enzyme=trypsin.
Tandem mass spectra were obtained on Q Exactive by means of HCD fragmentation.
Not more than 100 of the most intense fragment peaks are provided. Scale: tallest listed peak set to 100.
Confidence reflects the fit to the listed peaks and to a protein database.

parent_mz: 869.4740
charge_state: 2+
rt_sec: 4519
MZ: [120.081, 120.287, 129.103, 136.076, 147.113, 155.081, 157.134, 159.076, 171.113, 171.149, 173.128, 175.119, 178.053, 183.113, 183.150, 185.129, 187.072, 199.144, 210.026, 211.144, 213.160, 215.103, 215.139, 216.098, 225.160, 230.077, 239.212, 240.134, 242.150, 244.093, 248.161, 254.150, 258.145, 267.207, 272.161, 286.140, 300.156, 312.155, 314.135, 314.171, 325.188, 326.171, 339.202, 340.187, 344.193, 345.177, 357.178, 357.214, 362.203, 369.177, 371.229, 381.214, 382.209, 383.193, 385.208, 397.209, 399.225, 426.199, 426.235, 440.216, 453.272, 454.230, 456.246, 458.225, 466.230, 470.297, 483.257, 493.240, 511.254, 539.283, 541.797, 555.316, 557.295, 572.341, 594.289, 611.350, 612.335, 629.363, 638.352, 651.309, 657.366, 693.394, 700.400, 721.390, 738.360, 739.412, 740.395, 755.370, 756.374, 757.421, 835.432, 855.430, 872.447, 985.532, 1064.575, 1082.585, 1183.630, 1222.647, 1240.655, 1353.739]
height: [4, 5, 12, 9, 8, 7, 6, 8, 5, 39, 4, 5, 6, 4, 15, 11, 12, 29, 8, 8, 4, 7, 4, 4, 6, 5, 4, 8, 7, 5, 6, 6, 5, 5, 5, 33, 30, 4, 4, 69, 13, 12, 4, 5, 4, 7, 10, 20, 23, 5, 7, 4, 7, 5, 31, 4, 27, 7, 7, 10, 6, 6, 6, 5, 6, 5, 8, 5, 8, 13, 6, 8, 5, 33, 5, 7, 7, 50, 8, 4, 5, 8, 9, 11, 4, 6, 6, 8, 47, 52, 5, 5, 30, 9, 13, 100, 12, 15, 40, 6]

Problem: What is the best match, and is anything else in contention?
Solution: VVDALGTPIDGAGPINTK
P(correct): 0.99

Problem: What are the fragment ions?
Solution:
129.103,y1-H2O
147.113,y1
155.081,internal GP
157.134,internal AL-CO
159.076,internal GT
171.113,internal LG
171.149,a2
183.150,internal PI-CO
185.129,internal AL
187.072,internal DA
199.144,b2
211.144,internal PI
215.103,internal VD
216.098,internal NT
242.150,internal ALG
244.093,internal DGA
248.161,y2
254.150,internal LGT-H2O
272.161,internal LGT
286.140,internal VDA
300.156,internal DAL
314.171,b3
325.188,internal PIN
326.171,internal PID
339.202,internal AGPI
344.193,y3-H2O
345.177,y3-NH3
357.178,internal DALG
357.214,a4
362.203,y3
382.209,internal GPIN
383.193,internal PIDG
385.208,b4
399.225,internal VDAL
426.235,internal PINT
454.230,internal PIDGA
511.254,internal PIDGAG
541.797,y11 2+
555.316,b6
572.341,y5
611.350,y6-H2O
612.335,y6-NH3
629.363,y6
638.352,b7-H2O
700.400,y7
739.412,y8-H2O
740.395,y8-NH3
757.421,y8
855.430,y9-NH3
872.447,y9
985.532,y10
1064.575,y11-H2O
1082.585,y11
1183.630,y12
1222.647,y13-H2O
1240.655,y13
1353.739,y14

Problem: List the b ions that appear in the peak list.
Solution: b2, b3, b4 and b6.

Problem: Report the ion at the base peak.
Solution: m/z 1082.585 corresponds to y11, i.e. the last 11 residues (PIDGAGPINTK), charge 1+.